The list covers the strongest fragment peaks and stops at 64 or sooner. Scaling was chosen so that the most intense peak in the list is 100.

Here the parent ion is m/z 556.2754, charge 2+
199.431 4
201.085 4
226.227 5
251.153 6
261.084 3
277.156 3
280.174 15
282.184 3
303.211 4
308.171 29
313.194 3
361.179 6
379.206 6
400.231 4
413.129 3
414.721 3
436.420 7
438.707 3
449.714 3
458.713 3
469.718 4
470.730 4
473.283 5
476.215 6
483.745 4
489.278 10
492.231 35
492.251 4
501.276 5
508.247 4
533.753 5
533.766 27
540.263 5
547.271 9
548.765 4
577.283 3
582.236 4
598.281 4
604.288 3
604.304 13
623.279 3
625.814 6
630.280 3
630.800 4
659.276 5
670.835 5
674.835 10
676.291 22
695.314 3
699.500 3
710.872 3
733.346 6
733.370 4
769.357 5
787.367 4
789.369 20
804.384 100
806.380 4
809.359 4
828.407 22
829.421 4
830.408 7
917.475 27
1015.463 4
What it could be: {"(+57.02)-HIAEDADRK": "45%", "H(+57.02)IAEDADRK": "40%"}
The doubt is over which residue is modified.
Assigned peaks (top candidate):
  201.085 AE internal
  280.174 a2
  303.211 y2
  308.171 b2
  379.206 b3
  400.231 y3-H2O
  489.278 y4
  508.247 b4
  547.271 precursor-H2O++
  604.304 y5
  623.279 b5
  733.346 y6
  787.367 y7-NH3
  804.384 y7
  917.475 y8

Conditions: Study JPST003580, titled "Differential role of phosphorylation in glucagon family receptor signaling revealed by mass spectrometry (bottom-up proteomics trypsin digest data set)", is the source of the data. The biological source of the sample is Homo sapiens. Conditions of this sample: strain: FreeStyle 293-F; material: cells; treatment: vehicle (DMSO); time: 10 min. Protein digestion was performed with trypsin.